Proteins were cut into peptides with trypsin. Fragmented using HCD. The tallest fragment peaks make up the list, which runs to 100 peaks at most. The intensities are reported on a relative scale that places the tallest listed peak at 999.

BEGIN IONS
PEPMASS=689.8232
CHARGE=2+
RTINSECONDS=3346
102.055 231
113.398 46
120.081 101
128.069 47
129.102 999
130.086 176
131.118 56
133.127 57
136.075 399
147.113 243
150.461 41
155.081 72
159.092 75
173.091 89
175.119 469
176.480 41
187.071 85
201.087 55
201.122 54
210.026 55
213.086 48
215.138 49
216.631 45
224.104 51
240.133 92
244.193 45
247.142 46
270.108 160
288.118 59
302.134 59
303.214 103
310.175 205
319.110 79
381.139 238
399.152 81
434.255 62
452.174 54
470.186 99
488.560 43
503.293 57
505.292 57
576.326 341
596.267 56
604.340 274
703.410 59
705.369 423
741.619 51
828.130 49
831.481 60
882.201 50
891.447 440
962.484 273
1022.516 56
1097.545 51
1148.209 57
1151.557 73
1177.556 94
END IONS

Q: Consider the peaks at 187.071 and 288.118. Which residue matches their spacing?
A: The residue matching the gap of 101.047 is threonine (T), residue mass 101.048.

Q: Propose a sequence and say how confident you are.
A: EGTEAWEAAMKR, confident, 99%

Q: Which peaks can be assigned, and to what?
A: y1 175.119; y7 891.447; y6 705.369; y5 576.326; y8 962.484; a1 102.055; b3-H2O 270.108; y2 303.214; b5-H2O 470.186; b2 187.071; b4-H2O 399.152; immonium W 159.092; y3 434.255; TEA internal 302.134; b3 288.118; y4 505.292

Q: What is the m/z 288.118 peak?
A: It is b3 at m/z 288.118: the first 3 residues (EGT), charge 1+.

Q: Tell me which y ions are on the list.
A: y1, y2, y3, y4, y5, y6, y7 and y8.

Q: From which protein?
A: Cytoplasmic dynein 1 heavy chain 1 (DYNC1H1, Q14204), residues 541 to 552.

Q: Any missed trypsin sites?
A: 1 found, after K11.